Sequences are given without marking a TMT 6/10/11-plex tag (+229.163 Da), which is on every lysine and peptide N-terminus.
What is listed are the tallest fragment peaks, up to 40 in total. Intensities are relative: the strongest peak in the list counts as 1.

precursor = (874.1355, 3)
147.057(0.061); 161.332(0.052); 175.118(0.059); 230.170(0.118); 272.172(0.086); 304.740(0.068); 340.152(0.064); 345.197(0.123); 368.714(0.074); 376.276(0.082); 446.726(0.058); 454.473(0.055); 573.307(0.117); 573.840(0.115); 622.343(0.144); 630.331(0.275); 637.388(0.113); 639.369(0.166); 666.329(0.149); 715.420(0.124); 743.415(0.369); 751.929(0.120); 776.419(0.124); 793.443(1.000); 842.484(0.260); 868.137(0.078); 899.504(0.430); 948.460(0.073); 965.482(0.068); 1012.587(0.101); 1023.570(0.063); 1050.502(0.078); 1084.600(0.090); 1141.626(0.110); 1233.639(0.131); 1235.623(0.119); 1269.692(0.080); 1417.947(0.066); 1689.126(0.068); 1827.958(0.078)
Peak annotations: 175.118 (y(1)), 230.170 (intact tag), 272.172 (y(2)), 345.197 (b(1)), 368.714 (y(7)++), 573.307 (b(3)), 622.343 (y(6)-NH3), 630.331 (b(4)), 639.369 (y(6)), 715.420 (a(5)), 743.415 (b(5)), 776.419 (y(8)-NH3), 793.443 (y(8)), 842.484 (b(6)), 868.137 (precursor-H2O+++), 899.504 (b(7)), 948.460 (y(10)-NH3), 965.482 (y(10)), 1012.587 (b(8)), 1141.626 (b(9)), 1235.623 (y(13)-NH3), 1269.692 (b(10)), 1827.958 (b(16))
Match: DVEGIVGLEQVSSLGDGPPGGRPR (confidence 0.99)
PTMs: only the fixed ones | Chemical formula: C109[13C]4H187N32[15N]O38 | Calculated mass: 2619.3819 Da | Precursor error: +1.0 ppm | Cleavages seen: 15 of 23 | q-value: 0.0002 | Protein: Myosin heavy chain 14 (MYH14, A0A8I3P4Q1) | Observed mass: 2619.385 Da | Stretches of unproven order: V2-E3, V11-L14, G15-D16, P19-R22

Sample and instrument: Species sampled: Canis lupus familiaris. The sample: strain: MDCK-II. Cleavage enzyme: trypsin. Spectrometer: Orbitrap Fusion Lumos.